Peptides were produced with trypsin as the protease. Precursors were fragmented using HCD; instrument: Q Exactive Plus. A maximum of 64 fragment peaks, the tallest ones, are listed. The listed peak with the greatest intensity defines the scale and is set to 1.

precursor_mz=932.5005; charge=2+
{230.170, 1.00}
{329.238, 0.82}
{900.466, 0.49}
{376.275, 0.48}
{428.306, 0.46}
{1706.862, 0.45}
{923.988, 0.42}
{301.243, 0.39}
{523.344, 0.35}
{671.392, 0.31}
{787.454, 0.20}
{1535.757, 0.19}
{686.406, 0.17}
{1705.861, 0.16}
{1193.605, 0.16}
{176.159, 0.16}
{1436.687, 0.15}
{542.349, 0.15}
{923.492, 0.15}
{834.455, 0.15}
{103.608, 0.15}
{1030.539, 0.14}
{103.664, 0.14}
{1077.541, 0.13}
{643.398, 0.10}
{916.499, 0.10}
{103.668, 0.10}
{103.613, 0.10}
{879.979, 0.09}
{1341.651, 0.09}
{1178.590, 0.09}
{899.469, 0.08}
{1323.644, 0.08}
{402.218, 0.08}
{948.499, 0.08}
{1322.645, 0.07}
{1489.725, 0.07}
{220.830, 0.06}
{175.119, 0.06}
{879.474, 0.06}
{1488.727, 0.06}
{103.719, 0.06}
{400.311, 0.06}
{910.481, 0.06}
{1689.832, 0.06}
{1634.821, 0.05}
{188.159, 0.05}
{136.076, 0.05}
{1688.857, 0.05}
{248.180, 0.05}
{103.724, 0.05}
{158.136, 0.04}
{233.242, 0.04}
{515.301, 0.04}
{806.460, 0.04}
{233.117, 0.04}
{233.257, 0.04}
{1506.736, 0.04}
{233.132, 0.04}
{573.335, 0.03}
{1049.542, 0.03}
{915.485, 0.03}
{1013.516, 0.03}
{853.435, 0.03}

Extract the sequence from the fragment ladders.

Neutral mass 1862.986 Da (precursor m/z 932.5005, 2+).

y series from the C-terminal end, starting value H2O + H+ (19.018):
y1 376.275: +357.257 = K(+229.16)
y2 523.344: +147.069 = F
y3 686.406: +163.062 = Y
y4 787.454: +101.048 = T
y5 916.499: +129.045 = E
y6 1030.539: +114.040 = N
y7 1193.605: +163.066 = Y
y8 1322.645: +129.040 = E
y9 1436.687: +114.042 = N
y10 1535.757: +99.070 = V
Delta mass, final y ion to intact peptide (MH+): 328.24 = V with the terminal +229.16

b series, read from the N-terminus, starting from a proton (1.007):
b1 329.238: +328.231 = V with the terminal +229.16
b2 428.306: +99.068 = V
b3 542.349: +114.043 = N
b4 671.392: +129.043 = E
b5 834.455: +163.063 = Y
b6 948.499: +114.044 = N
b7 1077.541: +129.042 = E
b8 1178.590: +101.049 = T
b9 1341.651: +163.061 = Y
b10 1488.727: +147.076 = F
What is left from the last b ion to MH+ less water: 357.26 = K(+229.16)

The matched peptide is (tmt)-VVNEYNETYFK(tmt), calculated mass 1862.982 Da.

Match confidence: near certain, 99%
Fragment ions: imm(Y) (136.076) | whole tag (230.170) | a1 (301.243) | b1 (329.238) | y1 (376.275) | a2 (400.311) | b2 (428.306) | y2 (523.344) | b3 (542.349) | a4 (643.398) | b4 (671.392) | y3 (686.406) | y4 (787.454) | a5 (806.460) | b5 (834.455) | y5-17 (899.469) | y5 (916.499) | precursor-18^2 (923.492) | precursor-17^2 (923.988) | b6 (948.499) | y6-17 (1013.516) | y6 (1030.539) | a7 (1049.542) | b7 (1077.541) | b8 (1178.590) | y7 (1193.605) | y8 (1322.645) | b9-18 (1323.644) | b9 (1341.651) | y9 (1436.687) | b10 (1488.727) | b10 isotope (1489.725) | y10 (1535.757)